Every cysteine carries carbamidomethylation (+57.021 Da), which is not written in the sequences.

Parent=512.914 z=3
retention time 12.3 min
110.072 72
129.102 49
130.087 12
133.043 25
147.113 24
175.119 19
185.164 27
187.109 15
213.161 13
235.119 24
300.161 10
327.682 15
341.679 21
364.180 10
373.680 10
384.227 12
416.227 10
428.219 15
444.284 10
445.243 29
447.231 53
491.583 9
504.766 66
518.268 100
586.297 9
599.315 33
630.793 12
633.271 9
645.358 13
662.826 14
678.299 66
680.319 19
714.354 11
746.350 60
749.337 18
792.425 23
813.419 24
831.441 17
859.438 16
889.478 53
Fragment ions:
mz,ion
133.043,imm C(cam)
175.119,y1
185.164,a2
213.161,b2
300.161,b5^2
373.680,b6^2
447.231,y4
491.583,p-64^3
518.268,y5
599.315,b5
678.299,y6
746.350,b6
831.441,a7
859.438,b7
Candidate: IVRDDM[Oxidation]LCAGNTR (prob. 99%)
Calculated mass: 1535.7184 Da; Bonds covered: 7 of 12; Residues whose order the peaks leave open: I1-V2, R3-D5, G10-T12

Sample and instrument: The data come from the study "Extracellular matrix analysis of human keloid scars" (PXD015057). Sample source (organism): Homo sapiens. Sample conditions: material: dermis (de-epithelialized skin); extract: 0.5 M sodium chloride (loosely bound ECM fraction). The protease used was trypsin. Spectra from Q Exactive.